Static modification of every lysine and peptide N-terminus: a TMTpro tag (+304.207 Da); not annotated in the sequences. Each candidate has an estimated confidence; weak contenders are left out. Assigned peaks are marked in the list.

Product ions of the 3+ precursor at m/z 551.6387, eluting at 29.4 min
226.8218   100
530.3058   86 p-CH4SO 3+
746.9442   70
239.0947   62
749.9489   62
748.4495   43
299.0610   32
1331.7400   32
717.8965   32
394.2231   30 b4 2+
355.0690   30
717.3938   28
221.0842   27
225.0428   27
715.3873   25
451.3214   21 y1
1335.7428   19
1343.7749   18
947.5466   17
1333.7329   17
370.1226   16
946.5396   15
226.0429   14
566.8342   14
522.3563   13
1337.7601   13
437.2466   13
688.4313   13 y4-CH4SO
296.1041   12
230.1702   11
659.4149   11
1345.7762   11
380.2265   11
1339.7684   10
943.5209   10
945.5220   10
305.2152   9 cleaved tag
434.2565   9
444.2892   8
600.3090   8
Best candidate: RPNDNPGM[Oxidation]K
Est. probability: 90%
Mods: oxidation on M8; Formula: C57[13C]14H119N17[15N]4O21S; Mass error: -1.1 ppm; Matched intensity: 16%; Protein match: Cis/trans isomerase (cti, Q6MMH8); Protein positions: 288-296; Organism: Bdellovibrio bacteriovorus

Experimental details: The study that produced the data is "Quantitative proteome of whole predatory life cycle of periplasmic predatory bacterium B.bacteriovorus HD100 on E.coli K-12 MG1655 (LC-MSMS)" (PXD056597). This sample is of Bdellovibrio bacteriovorus HD100 origin. Sample conditions: strain: HD100 and K-12 MG1655; material: cell pellet; genotype: wild type; medium: Ca/HEPES buffer. Protein digestion was performed with trypsin. MS/MS acquired on Orbitrap Fusion Lumos.